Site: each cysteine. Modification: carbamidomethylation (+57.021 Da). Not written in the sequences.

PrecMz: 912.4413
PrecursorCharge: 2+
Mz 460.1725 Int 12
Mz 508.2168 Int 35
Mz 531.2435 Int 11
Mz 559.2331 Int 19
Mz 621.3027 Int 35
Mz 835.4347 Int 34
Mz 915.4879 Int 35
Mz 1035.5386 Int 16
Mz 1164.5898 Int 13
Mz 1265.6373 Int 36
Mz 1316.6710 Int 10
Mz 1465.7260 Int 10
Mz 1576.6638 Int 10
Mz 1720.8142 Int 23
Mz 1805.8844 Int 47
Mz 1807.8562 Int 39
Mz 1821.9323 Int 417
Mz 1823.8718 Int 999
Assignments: y4 at 508.2168; y5 +L at 621.3027; y7 +TL at 835.4347; y8 +K(lac) at 1035.5386; y9 +E at 1164.5898; y10 +T at 1265.6373; b5 at 460.1725; b6 +V at 559.2331; b12 at 1316.6710; a6 at 531.2435; parent at 1823.8718
Rank 1: SAGEDVTEK(lac)TLLSNCK (0.40) or something else (0.60)
Neutral mass: 1822.868 Da

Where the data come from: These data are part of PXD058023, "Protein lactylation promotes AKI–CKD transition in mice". Sample source (organism): Mus musculus. Digestion: trypsin. Mass spectrometer: timsTOF Pro. Fragments with a clear isotope pattern were recalculated as singly charged ions.